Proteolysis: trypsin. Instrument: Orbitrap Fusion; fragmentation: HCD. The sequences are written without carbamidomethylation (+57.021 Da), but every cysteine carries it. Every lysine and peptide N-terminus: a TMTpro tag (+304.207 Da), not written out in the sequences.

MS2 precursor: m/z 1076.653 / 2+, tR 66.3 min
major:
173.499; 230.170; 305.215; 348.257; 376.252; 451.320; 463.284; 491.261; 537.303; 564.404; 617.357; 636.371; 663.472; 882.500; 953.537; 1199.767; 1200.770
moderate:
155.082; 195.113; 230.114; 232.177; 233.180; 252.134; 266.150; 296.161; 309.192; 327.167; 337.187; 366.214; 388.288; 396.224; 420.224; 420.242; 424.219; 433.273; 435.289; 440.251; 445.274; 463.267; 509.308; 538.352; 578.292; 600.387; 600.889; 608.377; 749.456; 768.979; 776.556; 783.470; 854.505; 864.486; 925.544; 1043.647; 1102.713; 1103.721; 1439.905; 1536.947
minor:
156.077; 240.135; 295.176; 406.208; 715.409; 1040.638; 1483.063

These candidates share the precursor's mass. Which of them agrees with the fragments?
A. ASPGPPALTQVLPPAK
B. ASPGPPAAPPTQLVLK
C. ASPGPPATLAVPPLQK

B = ASPGPPAAPPTQLVLK. Matches among the b and y ions: 5 for A, 12 for B and 5 for C.

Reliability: 0.99
Peak assignments:
463.284  b2
376.252  b1
451.320  y1
1200.770  y8 iso1
1199.767  y8
564.404  y2
953.537  b8
617.357  b4
305.215  whole tag
636.371  internal-PPTQLV
537.303  internal-PPTQL
348.257  a1
663.472  y3
491.261  internal-PGPPAA
882.500  b7
600.889  y8^2 iso1
424.219  internal-PPTQ
600.387  y8^2
435.289  a2
337.187  internal-PPAA
420.224  internal-PGPPA
854.505  a7
1102.713  y7
266.150  internal-PPA
776.556  y4
296.161  internal-PPT
445.274  b2-18
925.544  a8
155.082  internal-PG
440.251  internal-PTQL
252.134  internal-PGP
195.113  internal-PP
864.486  b7-18
230.114  internal-TQ
327.167  internal-PTQ
240.135  internal-PAA